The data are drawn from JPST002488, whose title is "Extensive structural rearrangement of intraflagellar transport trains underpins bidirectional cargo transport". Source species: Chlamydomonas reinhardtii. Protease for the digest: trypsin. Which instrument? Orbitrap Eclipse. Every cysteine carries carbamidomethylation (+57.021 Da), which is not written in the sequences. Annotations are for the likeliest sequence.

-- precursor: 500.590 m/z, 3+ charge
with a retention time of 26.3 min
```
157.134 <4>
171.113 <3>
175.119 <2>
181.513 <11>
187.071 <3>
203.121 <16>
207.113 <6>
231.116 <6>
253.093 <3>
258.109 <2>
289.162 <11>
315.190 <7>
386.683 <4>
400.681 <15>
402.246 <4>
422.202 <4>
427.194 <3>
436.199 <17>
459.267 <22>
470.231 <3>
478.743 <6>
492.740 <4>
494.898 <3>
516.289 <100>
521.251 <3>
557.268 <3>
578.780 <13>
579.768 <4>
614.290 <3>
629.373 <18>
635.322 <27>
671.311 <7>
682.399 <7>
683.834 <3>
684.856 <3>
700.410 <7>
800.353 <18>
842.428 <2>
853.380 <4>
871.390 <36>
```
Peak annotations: 171.113 is internal LG; 175.119 is y1; 187.071 is internal GE; 258.109 is internal EAG; 289.162 is y3; 315.190 is y7++; 400.681 is b10++; 402.246 is y4; 427.194 is b11-H2O++; 436.199 is b11++; 459.267 is y5; 492.740 is b12++; 516.289 is y6; 521.251 is b13++; 557.268 is b7; 614.290 is b8; 629.373 is y7; 671.311 is b9; 700.410 is y8; 800.353 is b10; 853.380 is b11-H2O; 871.390 is b11
Call: GGGKEAGGGEALGGLGGR
Confidence: 0.99
Modifications: none
Molecular formula: C60H102N22O23
Share of listed intensity explained: 70%
Backbone bonds with an ion: 10 of 17
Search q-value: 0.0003
Source protein: TROVE domain-containing protein (CHLRE_17g726850v5, A0A2K3CQP7)